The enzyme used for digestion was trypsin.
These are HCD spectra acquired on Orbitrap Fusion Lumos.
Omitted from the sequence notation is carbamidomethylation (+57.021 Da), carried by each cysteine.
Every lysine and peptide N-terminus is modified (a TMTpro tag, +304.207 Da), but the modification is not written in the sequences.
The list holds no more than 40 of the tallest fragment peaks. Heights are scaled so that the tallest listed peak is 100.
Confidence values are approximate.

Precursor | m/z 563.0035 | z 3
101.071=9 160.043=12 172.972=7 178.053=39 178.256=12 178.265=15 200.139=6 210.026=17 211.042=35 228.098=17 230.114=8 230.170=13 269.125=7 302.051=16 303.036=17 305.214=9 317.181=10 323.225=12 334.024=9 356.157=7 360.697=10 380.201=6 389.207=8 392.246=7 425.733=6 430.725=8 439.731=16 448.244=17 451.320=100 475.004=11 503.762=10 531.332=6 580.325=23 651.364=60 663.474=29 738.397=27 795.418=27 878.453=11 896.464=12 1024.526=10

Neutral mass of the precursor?
Mass (neutral) 1685.989 Da, computed as (m/z − 1.00728) × 3.

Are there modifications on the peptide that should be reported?
Negative.

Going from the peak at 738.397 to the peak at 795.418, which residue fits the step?
Observed 57.021, residue mass 57.021, matched to glycine (G).

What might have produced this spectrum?
* SSTASGTQVLK: confident, 99%

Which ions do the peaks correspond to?
imm(Q) (101.071) | int TQ (230.114) | tag ion (305.214) | b1 (392.246) | y1 (451.320) | b3 (580.325) | b4 (651.364) | y3 (663.474) | b5 (738.397) | b6 (795.418) | b7-H2O (878.453) | b7 (896.464) | b8 (1024.526)

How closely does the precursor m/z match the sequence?
Theory gives m/z 563.0009; the error is then +4.6 ppm.